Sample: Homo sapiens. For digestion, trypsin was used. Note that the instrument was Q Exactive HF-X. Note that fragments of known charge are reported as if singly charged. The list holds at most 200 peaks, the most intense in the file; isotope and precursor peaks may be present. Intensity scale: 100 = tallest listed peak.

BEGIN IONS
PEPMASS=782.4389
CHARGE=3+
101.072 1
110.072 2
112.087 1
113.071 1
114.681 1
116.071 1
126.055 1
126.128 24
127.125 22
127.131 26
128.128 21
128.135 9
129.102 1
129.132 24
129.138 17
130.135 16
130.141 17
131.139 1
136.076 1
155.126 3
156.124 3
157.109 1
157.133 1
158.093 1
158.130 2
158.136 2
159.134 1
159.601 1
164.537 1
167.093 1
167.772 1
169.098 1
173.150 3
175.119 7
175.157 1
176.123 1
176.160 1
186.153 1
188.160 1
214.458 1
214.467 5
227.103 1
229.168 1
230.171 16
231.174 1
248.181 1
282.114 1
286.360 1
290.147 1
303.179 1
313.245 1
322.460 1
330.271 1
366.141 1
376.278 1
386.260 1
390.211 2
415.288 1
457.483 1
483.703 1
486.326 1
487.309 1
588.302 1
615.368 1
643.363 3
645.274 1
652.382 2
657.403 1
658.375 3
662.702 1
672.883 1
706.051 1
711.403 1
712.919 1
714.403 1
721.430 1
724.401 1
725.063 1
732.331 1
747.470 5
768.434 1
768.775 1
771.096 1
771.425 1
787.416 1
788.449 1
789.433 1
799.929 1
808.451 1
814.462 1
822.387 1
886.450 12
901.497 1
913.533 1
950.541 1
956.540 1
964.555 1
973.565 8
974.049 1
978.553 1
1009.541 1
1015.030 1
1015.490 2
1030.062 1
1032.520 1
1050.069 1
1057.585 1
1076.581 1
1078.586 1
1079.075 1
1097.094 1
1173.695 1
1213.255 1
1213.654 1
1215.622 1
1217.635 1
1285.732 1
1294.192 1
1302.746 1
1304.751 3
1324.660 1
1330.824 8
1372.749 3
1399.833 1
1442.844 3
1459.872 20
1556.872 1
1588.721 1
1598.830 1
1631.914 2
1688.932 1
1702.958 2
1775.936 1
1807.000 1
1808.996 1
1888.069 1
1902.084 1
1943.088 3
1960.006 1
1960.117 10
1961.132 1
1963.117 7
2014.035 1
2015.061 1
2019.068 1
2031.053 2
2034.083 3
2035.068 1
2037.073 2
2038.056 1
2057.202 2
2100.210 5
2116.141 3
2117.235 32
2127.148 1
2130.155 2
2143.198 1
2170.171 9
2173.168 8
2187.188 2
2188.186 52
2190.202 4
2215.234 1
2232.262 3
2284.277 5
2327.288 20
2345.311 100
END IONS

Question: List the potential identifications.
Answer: [Acetyl]-ADGK[TMT6plex]AGDEK[TMT6plex]PEK[TMT6plex]SQR
Confidence: 0.99

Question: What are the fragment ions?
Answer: precursor at 2345.311, y(13) at 2117.235, tag reporter at 127.131, tag reporter at 126.128, tag reporter at 129.132, tag reporter at 127.125, tag reporter at 128.128, y(8) at 1459.872, tag reporter at 129.138, tag reporter at 130.141, cleaved tag at 230.171, tag reporter at 130.135, b(7) at 886.450, tag reporter at 128.135, y(7) at 1330.824, y(6) at 973.565, y(1) at 175.119, y(4) at 747.470, y(13)-NH3 at 2100.210, b(9) at 1372.749, y(8)-NH3 at 1442.844, b(4) at 643.363, y(14) at 2232.262, y(11) at 1702.958, y(10) at 1631.914, b(8) at 1015.490, y(3) at 390.211, y(8)-H2O++ at 721.430, y(6)-NH3 at 956.540, y(2) at 303.179, y(14)-NH3 at 2215.234, immonium R-NH3 at 112.087, b(11)++ at 799.929, a(4) at 615.368, b(5) at 714.403, y(7)-NH3++ at 657.403, y(1)-H2O at 157.109, cleaved tag isotope at 231.174, y(1)-NH3 at 158.093, y(9)-H2O at 1556.872, tag reporter at 131.139, b(12)++ at 978.553, int. GK[TMT6plex]A at 486.326, y(1) isotope at 176.123, immonium Q at 101.072

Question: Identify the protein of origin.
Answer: PEST proteolytic signal-containing nuclear protein (PCNP, Q8WW12), residues 2 to 16.

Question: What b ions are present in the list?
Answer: b4, b5, b7, b8, b9, b11 and b12.

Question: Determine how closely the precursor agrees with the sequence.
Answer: The calculated value is m/z 782.4391, and the resulting error is -0.3 ppm.

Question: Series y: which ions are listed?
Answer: y1, y2, y3, y4, y6, y7, y8, y10, y11, y13 and y14.